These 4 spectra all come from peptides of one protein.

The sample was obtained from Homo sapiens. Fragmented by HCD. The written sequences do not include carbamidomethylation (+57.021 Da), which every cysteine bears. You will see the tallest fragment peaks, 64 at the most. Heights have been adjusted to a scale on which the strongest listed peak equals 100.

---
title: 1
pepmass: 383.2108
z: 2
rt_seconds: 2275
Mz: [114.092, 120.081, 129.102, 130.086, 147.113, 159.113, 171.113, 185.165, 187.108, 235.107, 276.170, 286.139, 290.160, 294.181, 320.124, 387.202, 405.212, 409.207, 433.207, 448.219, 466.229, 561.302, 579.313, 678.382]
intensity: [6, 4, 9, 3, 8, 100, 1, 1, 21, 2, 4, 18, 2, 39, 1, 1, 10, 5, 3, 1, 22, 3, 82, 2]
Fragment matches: 147.113 = y1, 294.181 = y2, 409.207 = y3, 466.229 = y4, 579.313 = y5, 290.160 = y5(2+), 678.382 = y6, 187.108 = b2, 129.102 = y1-18, 130.086 = y1-17, 276.170 = y2-18, 448.219 = y4-18, 561.302 = y5-18, 159.113 = a2, 171.113 = LG internal, 286.139 = LGD internal, 320.124 = GDF internal, 433.207 = LGDF internal, 120.081 = immonium F
Peptide call: SVLGDFK
Est. probability: 0.99

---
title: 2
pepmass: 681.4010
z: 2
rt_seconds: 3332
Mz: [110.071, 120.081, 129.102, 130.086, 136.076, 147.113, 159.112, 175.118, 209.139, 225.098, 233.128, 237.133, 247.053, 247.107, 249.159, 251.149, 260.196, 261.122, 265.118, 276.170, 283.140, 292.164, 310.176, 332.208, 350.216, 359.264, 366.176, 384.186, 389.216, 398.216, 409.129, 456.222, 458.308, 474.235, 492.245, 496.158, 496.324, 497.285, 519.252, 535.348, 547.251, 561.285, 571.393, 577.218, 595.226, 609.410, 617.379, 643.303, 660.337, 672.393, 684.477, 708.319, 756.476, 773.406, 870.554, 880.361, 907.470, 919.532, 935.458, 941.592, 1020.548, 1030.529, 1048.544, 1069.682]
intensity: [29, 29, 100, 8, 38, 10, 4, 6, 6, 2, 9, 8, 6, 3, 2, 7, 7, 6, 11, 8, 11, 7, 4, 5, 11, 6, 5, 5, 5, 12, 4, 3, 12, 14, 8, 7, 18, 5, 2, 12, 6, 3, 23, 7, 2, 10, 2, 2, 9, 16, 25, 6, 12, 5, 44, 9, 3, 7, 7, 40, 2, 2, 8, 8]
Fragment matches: 175.118 = y1, 458.308 = y4, 571.393 = y5, 684.477 = y6, 870.554 = y7, 941.592 = y8, 1069.682 = y9, 535.348 = y9(2+), 492.245 = b4, 474.235 = b4-18, 773.406 = b6-18, 265.118 = a2, 672.393 = precursor-18(2+), 136.076 = immonium Y
Peptide call: EYKAWLLGLLR
Est. probability: 0.99

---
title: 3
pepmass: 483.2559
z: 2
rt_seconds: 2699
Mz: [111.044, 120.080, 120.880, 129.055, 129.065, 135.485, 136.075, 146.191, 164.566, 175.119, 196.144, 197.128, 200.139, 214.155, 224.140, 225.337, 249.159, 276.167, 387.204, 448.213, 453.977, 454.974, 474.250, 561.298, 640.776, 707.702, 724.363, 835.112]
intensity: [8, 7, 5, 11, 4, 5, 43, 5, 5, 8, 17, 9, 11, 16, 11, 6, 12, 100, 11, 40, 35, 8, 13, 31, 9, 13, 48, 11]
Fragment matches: 175.119 = y1, 276.167 = y2, 448.213 = y4, 561.298 = y5, 724.363 = y6, 224.140 = b2-18, 387.204 = b3-18, 214.155 = a2, 474.250 = precursor-18(2+), 136.075 = immonium Y
Peptide call: QLYIGDTR
Est. probability: 0.99

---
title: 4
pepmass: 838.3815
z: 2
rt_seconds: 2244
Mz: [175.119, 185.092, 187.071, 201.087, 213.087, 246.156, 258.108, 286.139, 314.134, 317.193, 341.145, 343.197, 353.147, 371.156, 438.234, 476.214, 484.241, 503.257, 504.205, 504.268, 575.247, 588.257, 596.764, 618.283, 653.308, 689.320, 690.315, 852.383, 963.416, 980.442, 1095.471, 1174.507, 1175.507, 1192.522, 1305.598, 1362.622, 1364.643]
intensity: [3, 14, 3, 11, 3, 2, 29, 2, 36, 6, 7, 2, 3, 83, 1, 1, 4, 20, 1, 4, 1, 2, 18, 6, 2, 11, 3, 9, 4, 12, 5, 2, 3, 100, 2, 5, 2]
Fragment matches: 175.119 = y1, 246.156 = y2, 317.193 = y3, 503.257 = y5, 618.283 = y6, 689.320 = y7, 852.383 = y8, 980.442 = y9, 1095.471 = y10, 1192.522 = y11, 596.764 = y11(2+), 1305.598 = y12, 653.308 = y12(2+), 1362.622 = y13, 185.092 = b2, 314.134 = b3, 371.156 = b4, 484.241 = b5, 963.416 = y9-17, 1174.507 = y11-18, 588.257 = y11-17(2+), 353.147 = b4-18, 286.139 = a3, 187.071 = EG internal, 201.087 = AE internal, 213.087 = PD internal, 258.108 = AEG internal, 341.145 = PDQ internal, 504.205 = PDQY internal, 575.247 = PDQYA internal, 1175.507 = y11-18 M+1
Peptide call: [Acetyl]-AAEGLPDQYADGEAAR
Est. probability: 0.99

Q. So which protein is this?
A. Glycine N-methyltransferase (GNMT, Q14749).

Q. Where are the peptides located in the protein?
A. AAEGLPDQYADGEAAR (14-29), QLYIGDTR (32-39), EYKAWLLGLLR (44-54), SVLGDFK (268-274).

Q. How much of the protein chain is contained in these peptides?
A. 42 out of 295 residues (14%).